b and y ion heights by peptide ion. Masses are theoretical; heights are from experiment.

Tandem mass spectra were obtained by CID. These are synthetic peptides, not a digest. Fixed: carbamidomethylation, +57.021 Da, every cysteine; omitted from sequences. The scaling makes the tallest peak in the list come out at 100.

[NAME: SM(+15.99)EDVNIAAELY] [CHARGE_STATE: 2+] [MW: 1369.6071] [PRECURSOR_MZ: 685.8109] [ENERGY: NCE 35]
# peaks
235.07[4%] <b2>; 295.17[17%] <y2>; 364.12[4%] <b3>; 424.21[16%] <y3>; 479.14[6%] <b4>; 495.24[19%] <y4>
566.28[88%] <y5>; 578.21[62%] <b5>; 692.26[6%] <b6>; 793.41[65%] <y7>; 805.34[100%] <b7>; 876.38[23%] <b8>
892.48[3%] <y8>; 947.41[26%] <b9>; 1007.50[3%] <y9>; 1076.46[51%] <b10>; 1136.55[1%] <y10>; 1189.54[25%] <b11>
1283.58[1%] <y11>

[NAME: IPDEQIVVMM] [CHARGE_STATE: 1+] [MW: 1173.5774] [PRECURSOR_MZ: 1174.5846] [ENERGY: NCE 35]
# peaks
326.17[1%] <b3>; 380.17[1%] <y3>; 455.21[2%] <b4>; 479.24[1%] <y4>; 583.27[36%] <b5>; 592.32[1%] <y5>
696.36[24%] <b6>; 720.38[1%] <y6>; 795.42[57%] <b7>; 849.42[5%] <y7>; 894.49[100%] <b8>; 964.45[1%] <y8>
1025.53[75%] <b9>; 1061.50[2%] <y9>

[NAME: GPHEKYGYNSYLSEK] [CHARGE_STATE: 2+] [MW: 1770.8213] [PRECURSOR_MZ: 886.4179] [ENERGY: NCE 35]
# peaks
276.16[3%] <y2>; 292.14[3%] <b3>; 363.19[11%] <y3>; 385.19[1%] <b7^2+>; 420.71[1%] <y7^2+>; 421.18[11%] <b4>
466.72[3%] <b8^2+>; 476.27[5%] <y4>; 502.24[1%] <y8^2+>; 549.28[9%] <b5>; 567.25[1%] <b10^2+>; 612.28[2%] <y10^2+>
639.33[5%] <y5>; 648.79[1%] <b11^2+>; 676.33[1%] <y11^2+>; 712.34[13%] <b6>; 726.37[12%] <y6>; 740.85[14%] <y12^2+>
769.36[9%] <b7>; 809.38[100%] <y13^2+>; 813.37[12%] <b14^2+>; 840.41[18%] <y7>; 857.91[8%] <y14^2+>; 932.43[7%] <b8>
1003.47[9%] <y8>; 1046.47[8%] <b9>; 1060.49[38%] <y9>; 1133.50[3%] <b10>; 1223.56[58%] <y10>; 1296.56[4%] <b11>
1351.65[32%] <y11>; 1409.65[12%] <b12>; 1480.70[20%] <y12>; 1496.68[4%] <b13>; 1617.75[2%] <y13>; 1625.72[4%] <b14>

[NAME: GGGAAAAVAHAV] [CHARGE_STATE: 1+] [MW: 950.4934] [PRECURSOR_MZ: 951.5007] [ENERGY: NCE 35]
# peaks
314.15[1%] <b5>; 326.18[3%] <y3>; 385.18[1%] <b6>; 397.22[6%] <y4>; 456.22[3%] <b7>; 496.29[4%] <y5>
555.29[7%] <b8>; 567.32[4%] <y6>; 626.33[9%] <b9>; 638.36[3%] <y7>; 709.40[2%] <y8>; 763.38[59%] <b10>
780.44[1%] <y9>; 834.42[100%] <b11>; 837.46[3%] <y10>; 894.48[1%] <y11>